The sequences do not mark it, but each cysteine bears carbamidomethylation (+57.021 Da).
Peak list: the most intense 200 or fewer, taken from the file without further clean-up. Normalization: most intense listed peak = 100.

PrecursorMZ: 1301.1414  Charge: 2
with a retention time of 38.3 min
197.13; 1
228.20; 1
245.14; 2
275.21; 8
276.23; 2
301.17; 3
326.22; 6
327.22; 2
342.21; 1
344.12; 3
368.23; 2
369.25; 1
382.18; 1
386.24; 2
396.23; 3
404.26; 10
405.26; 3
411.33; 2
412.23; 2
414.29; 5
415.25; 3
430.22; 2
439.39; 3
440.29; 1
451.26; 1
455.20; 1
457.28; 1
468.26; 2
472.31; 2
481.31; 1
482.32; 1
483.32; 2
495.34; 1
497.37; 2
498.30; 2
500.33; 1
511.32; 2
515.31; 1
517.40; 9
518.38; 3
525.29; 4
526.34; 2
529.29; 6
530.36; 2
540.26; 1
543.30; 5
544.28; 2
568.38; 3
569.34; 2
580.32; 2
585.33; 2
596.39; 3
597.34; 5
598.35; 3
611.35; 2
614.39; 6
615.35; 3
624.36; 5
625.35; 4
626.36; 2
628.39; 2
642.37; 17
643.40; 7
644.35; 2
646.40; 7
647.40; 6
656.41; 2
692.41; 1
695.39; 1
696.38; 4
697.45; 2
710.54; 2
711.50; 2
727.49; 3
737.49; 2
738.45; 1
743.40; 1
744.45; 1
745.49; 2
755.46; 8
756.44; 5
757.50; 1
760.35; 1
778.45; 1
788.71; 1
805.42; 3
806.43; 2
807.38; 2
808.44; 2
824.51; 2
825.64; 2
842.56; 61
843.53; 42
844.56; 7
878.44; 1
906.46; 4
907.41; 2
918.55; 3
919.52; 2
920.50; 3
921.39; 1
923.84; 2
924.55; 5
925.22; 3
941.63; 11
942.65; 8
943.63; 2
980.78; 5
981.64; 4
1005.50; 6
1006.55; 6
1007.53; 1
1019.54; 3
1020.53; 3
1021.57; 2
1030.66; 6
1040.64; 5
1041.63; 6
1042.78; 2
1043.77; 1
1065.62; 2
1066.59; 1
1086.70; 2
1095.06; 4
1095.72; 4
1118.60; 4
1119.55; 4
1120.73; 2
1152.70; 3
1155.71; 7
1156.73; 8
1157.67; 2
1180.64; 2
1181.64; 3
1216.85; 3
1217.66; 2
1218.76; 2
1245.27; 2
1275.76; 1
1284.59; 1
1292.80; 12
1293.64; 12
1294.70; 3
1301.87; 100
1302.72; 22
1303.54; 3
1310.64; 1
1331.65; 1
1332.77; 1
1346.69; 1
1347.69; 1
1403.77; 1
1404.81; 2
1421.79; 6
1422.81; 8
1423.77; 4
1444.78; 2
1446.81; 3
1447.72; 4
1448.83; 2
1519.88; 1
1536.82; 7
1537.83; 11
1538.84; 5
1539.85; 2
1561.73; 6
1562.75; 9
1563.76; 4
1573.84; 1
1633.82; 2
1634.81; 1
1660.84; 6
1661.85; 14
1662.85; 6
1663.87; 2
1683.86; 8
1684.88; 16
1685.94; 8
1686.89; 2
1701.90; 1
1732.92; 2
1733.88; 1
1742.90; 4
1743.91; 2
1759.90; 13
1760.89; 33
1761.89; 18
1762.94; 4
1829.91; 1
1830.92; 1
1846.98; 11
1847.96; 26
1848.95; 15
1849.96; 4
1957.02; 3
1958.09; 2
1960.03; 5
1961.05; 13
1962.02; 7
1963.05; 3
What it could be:
- LGGADEVIYFDEHDVVPVEIEGAK | very strong, 99%
PTMs: none
Elemental formula: C117H177N27O40
Calculated monoisotopic mass: 2600.2646 Da
Mass error: +1.4 ppm
Explained intensity: 35%
Bond coverage: 18 of 23
Order taken from the database: L1-G3, A4-D5, G22-K24
Ion assignments: b3 = 228.20; y3 = 275.21; b5-H2O = 396.23; y4 = 404.26; y4 isotope = 405.26; b5 = 414.29; y5-NH3 = 500.33; a6 = 515.31; y5 = 517.40; y5 isotope = 518.38; b6-H2O = 525.29; b6-H2O isotope = 526.34; b6 = 543.30; b6 isotope = 544.28; a7 = 614.39; b7-H2O = 624.36; y6-H2O = 628.39; b7 = 642.37; b7 isotope = 643.40; y6 = 646.40; b8-H2O = 737.49; y7 = 745.49; b8 = 755.46; b8 isotope = 756.44; y8-H2O = 824.51; y8 = 842.56; y8 isotope = 843.53; b9 = 918.55; b9 isotope = 919.52; y9 = 941.63; y9 isotope = 942.65; y10 = 1040.64; b10 = 1065.62; b10 isotope = 1066.59; y11 = 1155.71; b11 = 1180.64; y12-NH3 = 1275.76; y12 = 1292.80; y13-H2O = 1403.77; y13-NH3 = 1404.81; y13 = 1421.79; b13 = 1446.81; y14 = 1536.82; b14 = 1561.73; b15 = 1660.84; y15 = 1683.86; b16 = 1759.90; y16-NH3 = 1829.91; y16-NH3 isotope = 1830.92; y16 = 1846.98; y17 = 1960.03

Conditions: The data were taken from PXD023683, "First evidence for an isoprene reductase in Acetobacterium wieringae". Sample conditions: organism: enrichment culture (Acetobacterium wieringae and Comamonas sp.); material: cells; medium: H2/bicarbonate minimal medium; treatment: isoprene; time: 10 days. Proteins were cut into peptides with trypsin. Spectra from Orbitrap Fusion Lumos, fragmentation method HCD. The fragment scans are low resolution (about ±0.5 m/z).